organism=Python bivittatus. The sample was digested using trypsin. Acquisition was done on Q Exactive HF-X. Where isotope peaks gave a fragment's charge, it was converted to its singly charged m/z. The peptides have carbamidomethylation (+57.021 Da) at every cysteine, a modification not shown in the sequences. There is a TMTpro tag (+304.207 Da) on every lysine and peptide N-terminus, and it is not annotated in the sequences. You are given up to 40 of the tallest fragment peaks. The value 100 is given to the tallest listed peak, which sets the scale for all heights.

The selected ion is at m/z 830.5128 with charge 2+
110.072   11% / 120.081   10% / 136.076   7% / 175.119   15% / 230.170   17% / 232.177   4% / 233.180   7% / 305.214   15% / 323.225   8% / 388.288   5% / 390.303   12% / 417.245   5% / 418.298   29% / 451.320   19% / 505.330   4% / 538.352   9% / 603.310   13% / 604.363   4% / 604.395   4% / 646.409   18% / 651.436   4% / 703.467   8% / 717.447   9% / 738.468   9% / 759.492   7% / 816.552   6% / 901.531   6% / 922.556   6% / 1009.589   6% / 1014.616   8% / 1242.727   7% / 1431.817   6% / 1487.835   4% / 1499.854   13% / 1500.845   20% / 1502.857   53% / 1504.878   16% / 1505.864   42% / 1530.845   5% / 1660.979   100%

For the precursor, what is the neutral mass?
First m/z − 1.00728, then × 2: 1659.011 Da.

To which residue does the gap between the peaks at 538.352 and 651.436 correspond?
The distance between the peaks is 113.084, which fits the residue mass of leucine or isoleucine (L/I), 113.084.

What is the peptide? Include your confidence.
ILDLYSLSK
Confidence: 99%

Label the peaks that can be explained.
136.076 = imm. Y, 305.214 = intact tag, 390.303 = a1+, 418.298 = b1+, 451.320 = y1+, 538.352 = y2+, 646.409 = b3+, 651.436 = y3+, 738.468 = y4+, 759.492 = b4+, 901.531 = y5+, 922.556 = b5+, 1009.589 = b6+, 1014.616 = y6+, 1242.727 = y8+

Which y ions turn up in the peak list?
y1, y2, y3, y4, y5, y6 and y8.